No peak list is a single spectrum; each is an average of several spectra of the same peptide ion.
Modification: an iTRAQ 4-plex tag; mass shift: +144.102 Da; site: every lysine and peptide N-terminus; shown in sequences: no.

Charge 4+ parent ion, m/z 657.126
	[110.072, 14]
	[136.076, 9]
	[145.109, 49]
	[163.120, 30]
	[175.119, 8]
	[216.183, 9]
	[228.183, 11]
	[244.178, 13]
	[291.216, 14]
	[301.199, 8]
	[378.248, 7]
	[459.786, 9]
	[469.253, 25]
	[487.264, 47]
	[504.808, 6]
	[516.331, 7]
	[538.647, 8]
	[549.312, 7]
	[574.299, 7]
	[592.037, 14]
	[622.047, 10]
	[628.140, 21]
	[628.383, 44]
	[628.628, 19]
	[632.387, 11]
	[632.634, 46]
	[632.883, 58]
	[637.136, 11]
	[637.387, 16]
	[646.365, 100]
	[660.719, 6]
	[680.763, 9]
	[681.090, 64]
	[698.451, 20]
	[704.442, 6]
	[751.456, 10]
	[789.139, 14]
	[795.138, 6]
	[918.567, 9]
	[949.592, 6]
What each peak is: y1 +K 291.22, y2 +S 378.25, y4 +GN 549.31, y5 +P 646.37, y6 +K 918.57, y6 2+ 459.79, y7 2+ +L 516.33, y13 2+ 751.46, y14 3+ +K 592.04, y17 3+ +PGI 681.09, b1 +V 244.18, b16 3+ 660.72, b4-H3PO4 487.26, a1 216.18, prec-H3PO4 4+ 632.63, whole tag 145.11, prec-H3PO4 4+ isotope 632.88
First choice: VSSS[+79.9663]PGIKGGAATILKPGNSK - toss-up / VSS[+79.9663]SPGIKGGAATILKPGNSK - long shot / VS[+79.9663]SSPGIKGGAATILKPGNSK - long shot
Same sequence; the site is what is uncertain.

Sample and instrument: Sample organism: Mus musculus. Fragmentation by HCD.